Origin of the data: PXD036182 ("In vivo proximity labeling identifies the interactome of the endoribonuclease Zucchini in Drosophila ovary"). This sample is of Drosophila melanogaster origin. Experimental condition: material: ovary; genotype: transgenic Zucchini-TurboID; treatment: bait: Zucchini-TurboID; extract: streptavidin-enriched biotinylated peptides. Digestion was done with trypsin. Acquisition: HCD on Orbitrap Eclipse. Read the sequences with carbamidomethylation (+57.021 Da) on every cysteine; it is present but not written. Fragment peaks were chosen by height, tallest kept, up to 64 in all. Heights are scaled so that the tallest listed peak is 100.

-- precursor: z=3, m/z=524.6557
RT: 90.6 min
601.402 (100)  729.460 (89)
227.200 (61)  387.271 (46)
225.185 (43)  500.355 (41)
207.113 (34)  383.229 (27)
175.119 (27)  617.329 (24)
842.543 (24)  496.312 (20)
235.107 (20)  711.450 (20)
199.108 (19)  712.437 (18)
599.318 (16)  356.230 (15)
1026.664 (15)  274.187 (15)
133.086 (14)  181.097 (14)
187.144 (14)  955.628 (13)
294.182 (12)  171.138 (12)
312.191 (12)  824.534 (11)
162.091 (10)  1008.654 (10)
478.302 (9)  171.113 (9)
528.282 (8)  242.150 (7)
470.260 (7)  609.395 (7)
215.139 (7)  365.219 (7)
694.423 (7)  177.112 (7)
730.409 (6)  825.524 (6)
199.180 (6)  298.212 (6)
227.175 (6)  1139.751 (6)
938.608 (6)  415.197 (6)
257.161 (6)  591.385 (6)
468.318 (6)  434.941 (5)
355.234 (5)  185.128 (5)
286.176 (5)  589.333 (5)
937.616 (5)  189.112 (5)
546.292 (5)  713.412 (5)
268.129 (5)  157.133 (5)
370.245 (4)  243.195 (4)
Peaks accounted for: 157.133 (int IA-CO) | 171.113 (int PT-CO) | 175.119 (y1) | 181.097 (int PT-H2O) | 185.128 (int IA) | 187.144 (int TI-CO) | 199.108 (int PT) | 199.180 (int LL-CO) | 207.113 (a2) | 215.139 (int TI) | 227.175 (int LL) | 235.107 (b2) | 242.150 (int LQ) | 257.161 (y2-NH3) | 274.187 (y2) | 286.176 (int TIA) | 294.182 (int PTI-H2O) | 298.212 (int IAL) | 312.191 (int PTI) | 355.234 (int LLQ) | 356.230 (y6-H2O++) | 370.245 (y3-NH3) | 383.229 (int PTIA) | 387.271 (y3) | 415.197 (b4-H2O) | 496.312 (int PTIAL) | 500.355 (y4) | 528.282 (b5-H2O) | 546.292 (b5) | 589.333 (a6) | 599.318 (b6-H2O) | 601.402 (y5) | 609.395 (int PTIALL) | 617.329 (b6) | 711.450 (y6-H2O) | 712.437 (y6-NH3) | 729.460 (y6) | 730.409 (b7) | 824.534 (y7-H2O) | 825.524 (y7-NH3) | 842.543 (y7) | 937.616 (y8-H2O) | 938.608 (y8-NH3) | 955.628 (y8) | 1008.654 (y9-H2O) | 1026.664 (y9) | 1139.751 (y10)
Best match: FSPTIALLQTLLVR
Probability: 99%
Modified residues: none; Elemental formula: C74H126N18O19; Monoisotopic mass: 1570.9447 Da; Error: +0.4 ppm; Matched intensity: 79%; Cleavages seen: 11 of 13; Neutral mass: 1570.945 Da